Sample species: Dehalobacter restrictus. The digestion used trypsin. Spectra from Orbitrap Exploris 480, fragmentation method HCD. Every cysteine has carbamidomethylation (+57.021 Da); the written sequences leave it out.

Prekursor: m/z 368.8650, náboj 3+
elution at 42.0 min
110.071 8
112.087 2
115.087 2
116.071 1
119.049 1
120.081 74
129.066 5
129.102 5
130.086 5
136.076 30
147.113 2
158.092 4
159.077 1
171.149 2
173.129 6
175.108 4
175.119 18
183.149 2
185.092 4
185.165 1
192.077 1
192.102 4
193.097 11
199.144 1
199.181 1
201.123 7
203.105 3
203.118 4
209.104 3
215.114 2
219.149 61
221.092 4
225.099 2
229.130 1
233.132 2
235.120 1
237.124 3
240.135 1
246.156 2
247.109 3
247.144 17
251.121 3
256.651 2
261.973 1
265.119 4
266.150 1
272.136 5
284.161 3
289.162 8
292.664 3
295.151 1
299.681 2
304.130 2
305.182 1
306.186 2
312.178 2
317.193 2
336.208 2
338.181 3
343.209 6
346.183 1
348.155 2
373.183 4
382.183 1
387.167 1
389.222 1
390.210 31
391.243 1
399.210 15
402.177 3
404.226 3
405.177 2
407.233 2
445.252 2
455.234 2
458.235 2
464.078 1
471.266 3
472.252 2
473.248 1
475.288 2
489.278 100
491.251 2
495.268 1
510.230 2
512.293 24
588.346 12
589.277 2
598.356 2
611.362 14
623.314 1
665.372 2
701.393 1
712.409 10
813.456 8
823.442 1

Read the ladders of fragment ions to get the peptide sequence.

With a charge of 3+, the precursor at m/z 368.8650 amounts to 1103.573 Da as a neutral molecule.

For the y series, read from the C-terminus and start from water plus a proton (19.018):
y1 175.119: +156.101 = R
y2 312.178: +137.059 = H
y3 399.210: +87.032 = S
y4 512.293: +113.083 = L/I
y5 611.362: +99.069 = V
y6 712.409: +101.047 = T
y7 813.456: +101.047 = T
Remainder from the last y ion to MH+: 291.12 = a gap that fits Q + Y (order open)

What the steps support is {291.12}TTVLSHR; they leave the rest open. L = Leu or Ile.

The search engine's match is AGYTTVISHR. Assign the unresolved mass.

- AGY: calculated 291.122, observed 291.12
Peptide mass: 1103.572 Da (calculated).

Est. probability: 0.99
Peak assignments: H immonium (110.07) | R-NH3 immonium (112.09) | b_2 (129.07) | Y immonium (136.08) | y_1-NH3 (158.09) | y_1 (175.12) | y_4++ (256.65) | y_2-NH3 (295.15) | y_5++ (306.19) | y_2 (312.18) | internal ISH (338.18) | y_3-NH3 (382.18) | y_3 (399.21) | y_7++ (407.23) | y_4-NH3 (495.27) | y_4 (512.29) | y_5 (611.36) | y_6 (712.41) | y_7 (813.46)